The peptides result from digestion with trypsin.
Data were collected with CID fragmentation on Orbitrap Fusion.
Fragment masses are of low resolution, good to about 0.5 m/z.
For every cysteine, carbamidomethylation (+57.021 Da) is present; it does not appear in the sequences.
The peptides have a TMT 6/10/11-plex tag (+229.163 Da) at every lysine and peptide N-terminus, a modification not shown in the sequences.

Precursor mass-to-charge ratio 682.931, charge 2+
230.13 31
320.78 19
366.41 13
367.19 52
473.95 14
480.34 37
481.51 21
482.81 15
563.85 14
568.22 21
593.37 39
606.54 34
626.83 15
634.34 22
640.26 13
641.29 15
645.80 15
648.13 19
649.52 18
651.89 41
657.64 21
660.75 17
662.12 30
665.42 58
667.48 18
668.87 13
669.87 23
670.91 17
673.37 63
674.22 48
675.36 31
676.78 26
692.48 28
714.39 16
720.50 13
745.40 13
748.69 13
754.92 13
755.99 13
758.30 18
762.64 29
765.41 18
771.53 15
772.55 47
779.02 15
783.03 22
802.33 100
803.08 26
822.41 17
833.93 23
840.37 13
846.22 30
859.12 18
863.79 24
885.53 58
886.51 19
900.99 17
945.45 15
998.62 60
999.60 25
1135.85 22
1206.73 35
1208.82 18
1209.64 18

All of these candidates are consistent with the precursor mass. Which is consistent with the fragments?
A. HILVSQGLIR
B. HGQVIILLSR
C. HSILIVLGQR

A.

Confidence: near certain
Labelled peaks:
y6 673.37
y9 998.62
y8 885.53
b1 367.19
y7 772.55
b3 593.37
b2 480.34
b4 692.48
y9 iso1 999.60
y8 iso1 886.51
b7++ 482.81